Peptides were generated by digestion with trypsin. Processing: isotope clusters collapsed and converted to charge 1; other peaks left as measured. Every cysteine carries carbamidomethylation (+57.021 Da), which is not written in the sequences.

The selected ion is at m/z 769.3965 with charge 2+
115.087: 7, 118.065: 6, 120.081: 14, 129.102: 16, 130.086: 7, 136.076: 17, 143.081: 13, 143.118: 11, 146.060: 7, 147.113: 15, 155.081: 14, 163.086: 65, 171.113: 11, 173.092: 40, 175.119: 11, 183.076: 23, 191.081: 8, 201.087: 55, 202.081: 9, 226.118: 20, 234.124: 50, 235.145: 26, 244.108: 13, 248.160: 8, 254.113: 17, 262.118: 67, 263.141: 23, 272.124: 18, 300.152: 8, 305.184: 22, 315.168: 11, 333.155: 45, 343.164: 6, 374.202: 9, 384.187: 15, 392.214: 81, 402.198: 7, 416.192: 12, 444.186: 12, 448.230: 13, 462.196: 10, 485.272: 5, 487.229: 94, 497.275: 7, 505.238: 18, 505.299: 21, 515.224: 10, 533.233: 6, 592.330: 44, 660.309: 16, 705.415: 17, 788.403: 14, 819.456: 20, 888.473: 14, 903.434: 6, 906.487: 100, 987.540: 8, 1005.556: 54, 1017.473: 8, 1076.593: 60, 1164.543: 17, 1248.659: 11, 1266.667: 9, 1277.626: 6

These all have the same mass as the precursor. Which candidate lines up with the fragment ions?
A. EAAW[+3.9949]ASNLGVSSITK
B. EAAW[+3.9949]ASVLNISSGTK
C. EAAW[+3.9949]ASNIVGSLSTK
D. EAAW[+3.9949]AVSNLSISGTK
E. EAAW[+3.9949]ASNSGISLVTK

Option D.

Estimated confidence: strong, 90%
Labelled peaks: internal-AA-CO 115.087 | y1-H2O 129.102 | y1-NH3 130.086 | internal-AA 143.081 | internal-AV-CO 143.118 | y1 147.113 | internal-AV 171.113 | a2 173.092 | b2-H2O 183.076 | b2 201.087 | internal-SN 202.081 | internal-AW[+3.9949]-CO 234.124 | y2 248.160 | b3-H2O 254.113 | internal-AW[+3.9949] 262.118 | b3 272.124 | y3 305.184 | internal-SNL 315.168 | internal-AAW[+3.9949] 333.155 | y4-H2O 374.202 | y4 392.214 | internal-SNLS 402.198 | b4-H2O 444.186 | b4 462.196 | a5 505.238 | y5 505.299 | b5-H2O 515.224 | b5 533.233 | y6 592.330 | y7 705.415 | y8 819.456 | y9-H2O 888.473 | y9 906.487 | y10-H2O 987.540 | y10 1005.556 | y11 1076.593 | y12-H2O 1248.659 | y12 1266.667